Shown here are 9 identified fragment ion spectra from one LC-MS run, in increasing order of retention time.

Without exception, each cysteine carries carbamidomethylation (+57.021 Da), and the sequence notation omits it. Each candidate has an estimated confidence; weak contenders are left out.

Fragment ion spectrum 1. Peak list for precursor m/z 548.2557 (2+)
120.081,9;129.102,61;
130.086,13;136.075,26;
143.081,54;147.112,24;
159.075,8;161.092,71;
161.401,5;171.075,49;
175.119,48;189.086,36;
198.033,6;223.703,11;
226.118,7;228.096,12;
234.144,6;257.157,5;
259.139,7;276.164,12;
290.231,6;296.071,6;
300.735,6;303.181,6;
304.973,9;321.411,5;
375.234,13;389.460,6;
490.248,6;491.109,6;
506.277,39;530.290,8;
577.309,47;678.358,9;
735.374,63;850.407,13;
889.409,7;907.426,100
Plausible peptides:
- STGDGTAMVTR, probability 0.99
Elemental formula: C42H74N14O18S | Share of listed intensity explained: 64%
Identified fragments:
175.12 y1
276.16 y2
375.23 y3
506.28 y4
577.31 y5
678.36 y6
735.37 y7
850.41 y8
907.43 y9
189.09 b2
259.14 y2-NH3
889.41 y9-H2O
171.08 b2-H2O
228.10 b3-H2O
161.09 a2
159.08 int(TG)

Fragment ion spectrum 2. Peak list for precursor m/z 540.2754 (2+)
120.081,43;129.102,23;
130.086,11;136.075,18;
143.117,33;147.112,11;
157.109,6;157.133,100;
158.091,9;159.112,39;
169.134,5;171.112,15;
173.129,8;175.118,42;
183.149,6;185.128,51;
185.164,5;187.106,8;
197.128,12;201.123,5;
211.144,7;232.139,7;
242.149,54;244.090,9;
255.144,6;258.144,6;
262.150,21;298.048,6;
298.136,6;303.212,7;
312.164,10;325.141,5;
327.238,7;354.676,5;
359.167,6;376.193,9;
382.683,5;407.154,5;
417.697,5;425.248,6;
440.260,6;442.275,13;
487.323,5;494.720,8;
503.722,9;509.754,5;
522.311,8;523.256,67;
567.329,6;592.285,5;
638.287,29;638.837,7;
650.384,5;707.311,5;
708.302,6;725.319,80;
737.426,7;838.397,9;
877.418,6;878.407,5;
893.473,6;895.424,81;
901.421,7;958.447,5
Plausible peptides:
- ALGLSN(deam)FNSR, probability 0.99
Elemental formula: C46H74N14O16 | Share of listed intensity explained: 66%
Identified fragments:
175.12 y1
262.15 y2
376.19 y3
523.26 y4
638.29 y5
725.32 y6
838.40 y7
895.42 y8
185.13 b2
242.15 b3
157.11 y1-H2O
158.09 y1-NH3
359.17 y3-NH3
707.31 y6-H2O
877.42 y8-H2O
157.13 a2
143.12 int(LG-CO)
171.11 int(LG)
173.13 int(LS-CO)
201.12 int(LS)
258.14 int(GLS)
120.08 imm(F)

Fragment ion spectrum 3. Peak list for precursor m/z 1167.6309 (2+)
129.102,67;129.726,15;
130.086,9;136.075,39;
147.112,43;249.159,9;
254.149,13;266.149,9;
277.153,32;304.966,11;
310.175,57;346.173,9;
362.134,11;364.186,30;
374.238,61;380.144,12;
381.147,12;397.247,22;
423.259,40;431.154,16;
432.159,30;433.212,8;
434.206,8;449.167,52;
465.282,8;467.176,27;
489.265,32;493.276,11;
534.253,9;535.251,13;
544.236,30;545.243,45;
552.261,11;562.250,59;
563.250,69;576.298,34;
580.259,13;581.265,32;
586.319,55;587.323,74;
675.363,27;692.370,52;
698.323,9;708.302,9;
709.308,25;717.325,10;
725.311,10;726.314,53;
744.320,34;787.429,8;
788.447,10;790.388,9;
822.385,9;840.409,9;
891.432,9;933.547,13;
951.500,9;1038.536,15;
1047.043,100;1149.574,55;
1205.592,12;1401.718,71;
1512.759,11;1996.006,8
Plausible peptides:
- LKPPANIAQPVATAATDVSN(deam)GAVK, probability 0.90
Elemental formula: C102H172N28O34 | Share of listed intensity explained: 32%
Identified fragments:
147.11 y1
374.24 y4
489.27 y5
576.30 y6
675.36 y7
790.39 y8
891.43 y9
1205.59 y13
1401.72 y15
1996.01 y21
1047.04 y22^2
933.55 b9
129.10 y1-H2O
130.09 y1-NH3
1512.76 y16-NH3
1038.54 y22-NH3^2
266.15 int(PPA)
493.28 int(PPANI)

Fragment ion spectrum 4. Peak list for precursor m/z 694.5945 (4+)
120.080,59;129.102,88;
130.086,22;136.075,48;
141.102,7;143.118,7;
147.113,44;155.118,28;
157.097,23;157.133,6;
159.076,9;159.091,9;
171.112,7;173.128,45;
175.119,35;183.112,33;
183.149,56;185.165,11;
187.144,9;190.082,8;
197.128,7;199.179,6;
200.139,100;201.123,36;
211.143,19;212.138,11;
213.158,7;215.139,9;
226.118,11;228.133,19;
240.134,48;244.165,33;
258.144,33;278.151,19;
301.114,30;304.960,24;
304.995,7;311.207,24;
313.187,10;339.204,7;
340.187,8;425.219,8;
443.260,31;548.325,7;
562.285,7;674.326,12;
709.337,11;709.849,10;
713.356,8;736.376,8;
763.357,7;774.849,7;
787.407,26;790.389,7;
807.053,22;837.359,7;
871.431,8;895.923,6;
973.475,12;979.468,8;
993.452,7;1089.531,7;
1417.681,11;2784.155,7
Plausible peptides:
- VGTVIGSN(deam)KLEQMPSKEDAVEHFMK, probability 0.85
- VGTVIGSNKLEQ(deam)MPSKEDAVEHFMK, probability 0.05
Elemental formula: C120H195N31O40S2 | Share of listed intensity explained: 34%
Identified fragments for the leading candidate:
147.11 y1
278.15 y2
425.22 y3
562.29 y4
790.39 y6
1417.68 y12
709.34 y12^2
774.85 y13^2
807.05 y21^3
157.10 b2
258.14 b3
130.09 y1-NH3
240.13 b3-H2O
339.20 b4-H2O
129.10 a2
313.19 int(PSK)
120.08 imm(F)

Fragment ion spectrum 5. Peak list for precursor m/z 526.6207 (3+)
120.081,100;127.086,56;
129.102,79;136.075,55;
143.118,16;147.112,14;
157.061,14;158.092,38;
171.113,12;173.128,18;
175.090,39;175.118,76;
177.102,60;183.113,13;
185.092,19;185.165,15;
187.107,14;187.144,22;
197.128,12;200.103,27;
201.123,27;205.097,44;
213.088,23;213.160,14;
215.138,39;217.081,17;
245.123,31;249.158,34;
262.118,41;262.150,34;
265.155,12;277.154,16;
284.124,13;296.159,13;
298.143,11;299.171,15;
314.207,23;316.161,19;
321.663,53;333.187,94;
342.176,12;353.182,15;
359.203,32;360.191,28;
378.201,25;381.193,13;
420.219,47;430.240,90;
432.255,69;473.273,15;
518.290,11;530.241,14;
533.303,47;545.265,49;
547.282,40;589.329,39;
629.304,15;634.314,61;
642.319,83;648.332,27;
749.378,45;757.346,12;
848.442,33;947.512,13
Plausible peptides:
- LYTLILTDPDAPSR with an M+3 precursor, probability 0.99
Elemental formula: C71H115N17O23 | Share of listed intensity explained: 33%
Identified fragments:
175.12 y1
262.15 y2
359.20 y3
430.24 y4
545.27 y5
642.32 y6
321.66 y6^2
757.35 y7
277.15 b2
378.20 b3
158.09 y1-NH3
245.12 y2-NH3
342.18 y3-NH3
360.19 b3-H2O
473.27 b4-H2O
249.16 a2
284.12 int(PDA)
136.08 imm(Y)

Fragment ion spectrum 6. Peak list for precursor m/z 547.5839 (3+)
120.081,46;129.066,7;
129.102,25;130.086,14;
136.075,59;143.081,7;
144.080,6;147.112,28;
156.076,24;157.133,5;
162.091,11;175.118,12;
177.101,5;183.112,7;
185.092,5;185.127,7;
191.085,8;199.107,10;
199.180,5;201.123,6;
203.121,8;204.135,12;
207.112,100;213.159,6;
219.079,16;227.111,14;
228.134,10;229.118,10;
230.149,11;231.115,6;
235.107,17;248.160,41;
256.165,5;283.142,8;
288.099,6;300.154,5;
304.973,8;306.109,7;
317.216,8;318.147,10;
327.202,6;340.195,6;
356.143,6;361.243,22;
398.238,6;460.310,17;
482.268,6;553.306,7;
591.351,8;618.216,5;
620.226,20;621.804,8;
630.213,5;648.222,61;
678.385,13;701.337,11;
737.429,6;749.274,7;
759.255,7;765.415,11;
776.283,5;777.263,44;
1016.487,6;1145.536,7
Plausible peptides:
- SFYPEEVSSMVLTK + an aluminium ion in place of three protons (+23.958 Da) (site open), probability 0.90
Identified fragments:
147.11 y1
248.16 y2
361.24 y3
460.31 y4
591.35 y5
678.39 y6
765.42 y7
235.11 b2
777.26 b6
129.10 y1-H2O
130.09 y1-NH3
230.15 y2-H2O
759.26 b6-H2O
207.11 a2
749.27 a6
191.09 int(SM-CO)
203.12 int(MV-CO)
213.16 int(VL)
219.08 int(SM)
231.12 int(MV)
288.10 int(SSM-H2O)
306.11 int(SSM)
318.15 int(SMV)
120.08 imm(F)
136.08 imm(Y)

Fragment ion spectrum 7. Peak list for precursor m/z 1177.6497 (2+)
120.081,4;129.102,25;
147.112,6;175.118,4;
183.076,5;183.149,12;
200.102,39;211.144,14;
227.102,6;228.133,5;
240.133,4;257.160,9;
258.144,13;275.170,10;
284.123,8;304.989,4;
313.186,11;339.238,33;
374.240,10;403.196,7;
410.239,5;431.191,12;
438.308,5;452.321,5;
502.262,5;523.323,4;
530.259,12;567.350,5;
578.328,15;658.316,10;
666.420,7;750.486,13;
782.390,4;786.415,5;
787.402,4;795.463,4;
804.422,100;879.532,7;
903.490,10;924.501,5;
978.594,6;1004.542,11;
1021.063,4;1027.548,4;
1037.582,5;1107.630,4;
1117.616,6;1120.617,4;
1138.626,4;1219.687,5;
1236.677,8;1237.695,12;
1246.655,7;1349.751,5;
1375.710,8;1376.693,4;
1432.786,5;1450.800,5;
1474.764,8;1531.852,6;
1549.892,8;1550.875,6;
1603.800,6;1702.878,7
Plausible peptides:
- AQLPLKVEVEEITVPEGFVQK with an M+1 precursor, probability 0.99
Elemental formula: C108H177N25O33 | Share of listed intensity explained: 87%
Identified fragments:
147.11 y1
275.17 y2
374.24 y3
578.33 y5
804.42 y7
903.49 y8
1004.54 y9
1117.62 y10
1246.66 y11
1375.71 y12
1474.76 y13
1603.80 y14
1702.88 y15
1021.06 y18^2
200.10 b2
313.19 b3
410.24 b4
523.32 b5
750.49 b7
879.53 b8
978.59 b9
1107.63 b10
1236.68 b11
1349.75 b12
1450.80 b13
1549.89 b14
129.10 y1-H2O
257.16 y2-H2O
258.14 y2-NH3
786.42 y7-H2O
787.40 y7-NH3
183.08 b2-NH3
1432.79 b13-H2O
1531.85 b14-H2O
183.15 int(LP-CO)
211.14 int(LP)
227.10 int(PE)
228.13 int(VQ)
284.12 int(PEG)
339.24 int(PLK)
431.19 int(PEGF)
438.31 int(PLKV)
452.32 int(LPLK)
530.26 int(PEGFV)
567.35 int(PLKVE)
658.32 int(PEGFVQ)
666.42 int(PLKVEV)
120.08 imm(F)

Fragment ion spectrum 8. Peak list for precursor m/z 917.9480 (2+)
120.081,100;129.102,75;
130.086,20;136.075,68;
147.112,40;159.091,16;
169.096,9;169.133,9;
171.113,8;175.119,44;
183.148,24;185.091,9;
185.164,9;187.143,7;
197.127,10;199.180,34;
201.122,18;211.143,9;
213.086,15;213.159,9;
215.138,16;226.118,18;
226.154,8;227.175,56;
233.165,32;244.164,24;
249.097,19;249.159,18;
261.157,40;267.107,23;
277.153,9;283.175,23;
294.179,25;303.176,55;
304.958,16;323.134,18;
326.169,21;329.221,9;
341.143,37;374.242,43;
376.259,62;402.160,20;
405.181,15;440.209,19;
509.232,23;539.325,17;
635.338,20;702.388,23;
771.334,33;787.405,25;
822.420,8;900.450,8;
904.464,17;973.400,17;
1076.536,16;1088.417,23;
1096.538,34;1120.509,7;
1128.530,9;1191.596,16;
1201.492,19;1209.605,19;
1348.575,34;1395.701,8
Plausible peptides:
- ILFIFIDSDHTDN(deam)QR, probability 0.98
Elemental formula: C82H123N21O27 | Share of listed intensity explained: 30%
Identified fragments:
175.12 y1
303.18 y2
771.33 y6
973.40 y8
1088.42 y9
1201.49 y10
1348.58 y11
227.18 b2
374.24 b3
199.18 a2
120.08 imm(F)

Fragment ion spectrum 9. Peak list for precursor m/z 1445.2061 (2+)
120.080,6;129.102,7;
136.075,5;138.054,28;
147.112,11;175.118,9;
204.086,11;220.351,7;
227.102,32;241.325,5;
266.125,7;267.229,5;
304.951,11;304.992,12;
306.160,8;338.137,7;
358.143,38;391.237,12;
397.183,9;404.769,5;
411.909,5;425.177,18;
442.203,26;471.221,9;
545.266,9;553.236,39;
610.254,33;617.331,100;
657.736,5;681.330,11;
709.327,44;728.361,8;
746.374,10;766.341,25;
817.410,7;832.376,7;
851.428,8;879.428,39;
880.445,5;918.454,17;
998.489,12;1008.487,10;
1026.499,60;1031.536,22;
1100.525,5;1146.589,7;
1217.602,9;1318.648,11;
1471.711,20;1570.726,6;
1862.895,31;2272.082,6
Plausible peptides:
- GETHQGVGLFPSNFVTADLTAEPEMIK with an M+1 precursor, probability 0.99
Elemental formula: C128H198N32O42S | Share of listed intensity explained: 76%
Identified fragments:
147.11 y1
391.24 y3
617.33 y5
746.37 y6
817.41 y7
918.45 y8
1031.54 y9
1217.60 y11
1318.65 y12
1862.90 y17
425.18 b4
553.24 b5
610.25 b6
709.33 b7
766.34 b8
879.43 b9
1026.50 b10
1471.71 b14
2272.08 b22
129.10 y1-H2O
728.36 y6-H2O
1008.49 b10-H2O
397.18 a4
681.33 a7
227.10 int(EP)
266.13 int(HQ)
358.14 int(PEM)
545.27 int(PSNFV)
120.08 imm(F)

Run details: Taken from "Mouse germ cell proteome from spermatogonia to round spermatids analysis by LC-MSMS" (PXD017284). Species sampled: Mus musculus. The sample: material: male germ cells; fraction: fraction 3. Digestion of the proteins employed trypsin. Instrument: Q Exactive HF, HCD.